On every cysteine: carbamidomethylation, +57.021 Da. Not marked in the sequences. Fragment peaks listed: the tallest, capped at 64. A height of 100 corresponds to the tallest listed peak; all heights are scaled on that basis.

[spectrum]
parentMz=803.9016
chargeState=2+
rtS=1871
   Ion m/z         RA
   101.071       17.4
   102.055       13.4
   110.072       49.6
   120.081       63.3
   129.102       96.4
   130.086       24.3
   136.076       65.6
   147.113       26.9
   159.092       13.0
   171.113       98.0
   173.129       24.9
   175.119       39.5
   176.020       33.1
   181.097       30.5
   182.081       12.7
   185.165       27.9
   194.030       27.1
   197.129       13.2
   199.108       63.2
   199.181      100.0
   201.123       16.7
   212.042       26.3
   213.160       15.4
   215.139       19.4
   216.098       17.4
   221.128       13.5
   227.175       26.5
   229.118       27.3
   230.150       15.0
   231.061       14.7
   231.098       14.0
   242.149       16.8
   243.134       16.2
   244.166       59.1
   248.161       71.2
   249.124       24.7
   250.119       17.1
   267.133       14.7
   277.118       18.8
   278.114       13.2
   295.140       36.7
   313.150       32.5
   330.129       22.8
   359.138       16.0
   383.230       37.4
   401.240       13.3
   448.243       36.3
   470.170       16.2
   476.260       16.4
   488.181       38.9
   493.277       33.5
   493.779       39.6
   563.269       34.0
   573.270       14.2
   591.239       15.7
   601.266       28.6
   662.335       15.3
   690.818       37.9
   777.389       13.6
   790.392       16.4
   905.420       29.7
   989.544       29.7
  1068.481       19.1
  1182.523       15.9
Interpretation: ILPTNYDQVDAETK (confidence 0.70) / LLPTNYDQVDAETK (confidence 0.30)
Mass alone cannot separate the I and L versions.
Observed mass: 1605.789 Da
Fragment ions (top candidate):
Q immonium 101.07
E immonium 102.06
y1-H2O 129.10
y1-NH3 130.09
Y immonium 136.08
y1 147.11
a2 199.18
b2 227.18
y2-H2O 230.15
y2 248.16
internal PTN-H2O 295.14
internal PTN 313.15
y4 448.24
y5 563.27
internal PTNYD 591.24
y6 662.34
y12++ 690.82
y7 790.39
y8 905.42
y9 1068.48
y10 1182.52

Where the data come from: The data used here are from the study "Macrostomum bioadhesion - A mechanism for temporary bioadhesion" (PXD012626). The sample was prepared from Macrostomum lignano. The sample: strain: DV1. Protease: trypsin. Fragment spectra were generated by HCD and measured on Q Exactive.